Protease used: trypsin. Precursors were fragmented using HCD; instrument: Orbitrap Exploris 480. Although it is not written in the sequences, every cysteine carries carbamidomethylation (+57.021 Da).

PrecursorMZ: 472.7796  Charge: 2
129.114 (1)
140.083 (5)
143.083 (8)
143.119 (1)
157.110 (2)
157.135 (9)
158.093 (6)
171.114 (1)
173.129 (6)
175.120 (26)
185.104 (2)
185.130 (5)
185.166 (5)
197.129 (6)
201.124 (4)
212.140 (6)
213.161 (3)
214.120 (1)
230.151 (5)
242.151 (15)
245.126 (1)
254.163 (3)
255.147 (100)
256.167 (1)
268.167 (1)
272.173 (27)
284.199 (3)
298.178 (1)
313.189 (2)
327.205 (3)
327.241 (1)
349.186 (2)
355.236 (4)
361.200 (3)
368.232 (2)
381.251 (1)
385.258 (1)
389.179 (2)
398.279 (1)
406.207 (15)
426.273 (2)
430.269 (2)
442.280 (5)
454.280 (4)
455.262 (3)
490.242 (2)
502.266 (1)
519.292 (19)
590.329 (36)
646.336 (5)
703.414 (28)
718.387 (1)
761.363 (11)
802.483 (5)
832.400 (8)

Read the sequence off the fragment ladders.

Precursor record: m/z 472.7796 | charge 2+ | neutral mass 943.545 Da.

The y series goes from the C-terminus, and its starting value is water plus a proton (19.018):
y1 175.120: +156.102 = R
y3 349.186: +174.066 = a mass that would fit S + S
y4 406.207: +57.021 = G
y5 519.292: +113.085 = L/I
y6 590.329: +71.037 = A
y7 703.414: +113.085 = L/I
y8 802.483: +99.069 = V
Going from the last y ion to the whole peptide (MH+): 142.07 = a mass that would fit A + A

We read the b series from the N-terminus, starting from a proton (1.007):
b2 143.083: +142.076 = a mass that would fit A + A
b3 242.151: +99.068 = V
b4 355.236: +113.085 = L/I
b5 426.273: +71.037 = A

What the steps support is [142.076 Da]VLALG[174.066 Da]R; they leave the rest open. Read L as L or I.

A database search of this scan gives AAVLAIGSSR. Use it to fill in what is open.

The gap of 142.076 is AA, calculated 142.074.
The gap of 174.066 is SS, calculated 174.064.
Calculated mass 943.545 Da; observed 943.545 Da.

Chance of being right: 99%
Fragment assignments: 590.329 -> y6 | 703.414 -> y7 | 175.120 -> y1 | 519.292 -> y5 | 406.207 -> y4 | 242.151 -> b3 | 143.083 -> b2 | 158.093 -> y1-NH3 | 802.483 -> y8 | 355.236 -> b4 | 284.199 -> internal AVL | 426.273 -> b5 | 157.110 -> y1-H2O | 349.186 -> y3 | 389.179 -> y4-NH3 | 245.126 -> y2-NH3 | 502.266 -> y5-NH3 | 327.241 -> a4 | 398.279 -> a5 | 129.114 -> immonium R